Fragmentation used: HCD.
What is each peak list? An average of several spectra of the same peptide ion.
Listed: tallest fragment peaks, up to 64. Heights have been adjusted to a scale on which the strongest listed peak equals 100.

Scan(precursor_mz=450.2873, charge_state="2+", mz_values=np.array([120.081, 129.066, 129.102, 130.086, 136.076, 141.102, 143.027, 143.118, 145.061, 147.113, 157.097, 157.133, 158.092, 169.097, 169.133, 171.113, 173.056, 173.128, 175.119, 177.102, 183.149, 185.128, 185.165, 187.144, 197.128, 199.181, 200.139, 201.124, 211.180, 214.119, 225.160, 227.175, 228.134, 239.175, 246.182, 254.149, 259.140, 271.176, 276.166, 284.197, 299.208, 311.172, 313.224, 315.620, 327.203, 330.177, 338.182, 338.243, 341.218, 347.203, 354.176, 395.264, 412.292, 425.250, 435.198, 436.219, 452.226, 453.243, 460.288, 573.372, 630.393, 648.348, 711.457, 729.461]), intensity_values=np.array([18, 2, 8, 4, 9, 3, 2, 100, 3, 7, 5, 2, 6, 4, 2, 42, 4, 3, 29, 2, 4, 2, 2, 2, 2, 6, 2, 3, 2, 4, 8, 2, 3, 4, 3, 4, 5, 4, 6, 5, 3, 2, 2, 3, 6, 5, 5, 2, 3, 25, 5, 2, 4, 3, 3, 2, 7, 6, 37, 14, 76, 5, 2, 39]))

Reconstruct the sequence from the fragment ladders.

Precursor (2+) at m/z 450.2873: neutral mass 898.560 Da.

Take water plus a proton (19.018) as the start and read the y series from the C-terminus:
y1 175.119: +156.101 = R
y2 276.166: +101.047 = T
y3 347.203: +71.037 = A
y4 460.288: +113.085 = L/I
y5 573.372: +113.084 = L/I
y6 630.393: +57.021 = G
y7 729.461: +99.068 = V
What is left from the last y ion to MH+: 170.11 = a gap that fits A + V, or G + L/I (order open)

b series, reading in from the N-terminus, initial value a proton (1.007):
b2 171.113: +170.106 = a gap that fits A + V, or G + L/I (order open)
b ion 327.203: +156.090 = a gap that fits R, or G + V (order open)

Result: [170.106 Da]VGLLATR, incomplete where a mass is shown. L stands for leucine or isoleucine, which have the same mass.

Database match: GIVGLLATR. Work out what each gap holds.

Gap 170.106 -> GI (170.106)
The peptide's calculated mass is 898.560 Da.

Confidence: 0.99
Fragment matches: 129.102 (internal VG-CO) | 143.118 (a_2) | 157.097 (internal VG) | 157.133 (internal LA-CO) | 158.092 (y_1-NH3) | 171.113 (b_2) | 175.119 (y_1) | 185.128 (internal LA) | 199.181 (internal LL-CO) | 227.175 (internal LL) | 259.140 (y_2-NH3) | 276.166 (y_2) | 284.197 (internal GLL) | 299.208 (a_4) | 327.203 (b_4) | 330.177 (y_3-NH3) | 347.203 (y_3) | 460.288 (y_4) | 573.372 (y_5) | 630.393 (y_6) | 711.457 (y_7-H2O) | 729.461 (y_7)